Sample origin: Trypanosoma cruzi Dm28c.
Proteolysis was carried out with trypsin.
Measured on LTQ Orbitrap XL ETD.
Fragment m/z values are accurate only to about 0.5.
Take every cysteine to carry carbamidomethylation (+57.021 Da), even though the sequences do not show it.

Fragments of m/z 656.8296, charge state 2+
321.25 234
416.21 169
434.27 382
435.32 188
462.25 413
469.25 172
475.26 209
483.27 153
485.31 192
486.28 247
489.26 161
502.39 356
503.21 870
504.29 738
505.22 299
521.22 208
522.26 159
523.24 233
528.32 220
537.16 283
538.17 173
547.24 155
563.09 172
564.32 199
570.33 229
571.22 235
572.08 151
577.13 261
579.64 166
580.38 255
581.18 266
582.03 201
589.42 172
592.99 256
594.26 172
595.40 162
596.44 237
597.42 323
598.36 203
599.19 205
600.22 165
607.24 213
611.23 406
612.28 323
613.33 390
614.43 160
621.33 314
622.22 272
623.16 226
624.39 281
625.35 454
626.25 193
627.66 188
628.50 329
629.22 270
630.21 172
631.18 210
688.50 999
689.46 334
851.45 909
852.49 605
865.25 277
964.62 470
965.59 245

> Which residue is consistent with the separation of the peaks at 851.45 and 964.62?
With a residue mass of 113.08, leucine or isoleucine (L/I) matches the gap of 113.17.

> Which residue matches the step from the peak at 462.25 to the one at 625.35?
It works out to 163.10, which fits tyrosine (Y) (residue mass 163.06).

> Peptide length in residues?
The peptide has 12 residues.

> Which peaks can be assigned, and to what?
a_4 321.25; a_5 434.27; b_5 462.25; y_4-NH3 485.31; y_4 502.39; y_9++ 564.32; y_10++ 592.99; b_6 625.35; b_6 isotope 626.25; y_11++ 628.50; y_6 688.50; y_6 isotope 689.46; y_7 851.45; y_7 isotope 852.49; y_8 964.62; y_8 isotope 965.59

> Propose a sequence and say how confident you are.
GAGYLYGEEVVR
Probability: 99%

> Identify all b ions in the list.
b5 and b6.

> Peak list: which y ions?
y4, y6, y7, y8, y9, y10 and y11.

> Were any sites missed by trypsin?
It has none.